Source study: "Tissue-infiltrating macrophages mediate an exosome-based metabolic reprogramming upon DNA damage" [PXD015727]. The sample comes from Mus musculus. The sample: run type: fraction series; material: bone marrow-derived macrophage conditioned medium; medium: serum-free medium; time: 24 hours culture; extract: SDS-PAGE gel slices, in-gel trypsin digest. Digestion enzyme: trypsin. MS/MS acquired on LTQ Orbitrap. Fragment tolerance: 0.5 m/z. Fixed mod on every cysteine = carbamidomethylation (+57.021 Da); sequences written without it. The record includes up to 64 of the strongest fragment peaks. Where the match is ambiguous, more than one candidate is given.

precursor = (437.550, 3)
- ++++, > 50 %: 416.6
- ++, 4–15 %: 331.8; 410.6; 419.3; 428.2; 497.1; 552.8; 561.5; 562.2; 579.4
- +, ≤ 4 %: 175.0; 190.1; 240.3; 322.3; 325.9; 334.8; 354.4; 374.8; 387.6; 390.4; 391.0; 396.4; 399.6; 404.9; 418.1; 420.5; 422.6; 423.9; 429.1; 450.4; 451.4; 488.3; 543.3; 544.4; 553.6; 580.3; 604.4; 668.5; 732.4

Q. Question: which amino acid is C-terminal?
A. Residue: arginine (R).

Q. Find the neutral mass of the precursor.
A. Mass (neutral) 1309.628 Da, computed as (m/z − 1.00728) × 3.

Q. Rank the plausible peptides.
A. (ac)-M(ox)EREKEQFR
Estimated confidence: confident

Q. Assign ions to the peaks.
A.
  322.3 y2
  410.6 y6-NH3^2+
  450.4 y3
  451.4 y3 M+1
  497.1 y7^2+
  561.5 y8^2+
  579.4 y4
  580.3 y4 M+1
  604.4 b4
  732.4 b5

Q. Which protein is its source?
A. Isoform 3 of Heterogeneous nuclear ribonucleoproteins A2/B1 (Hnrnpa2b1, O88569-3), residues 1 to 9; it is shared, with other genes numbering 1.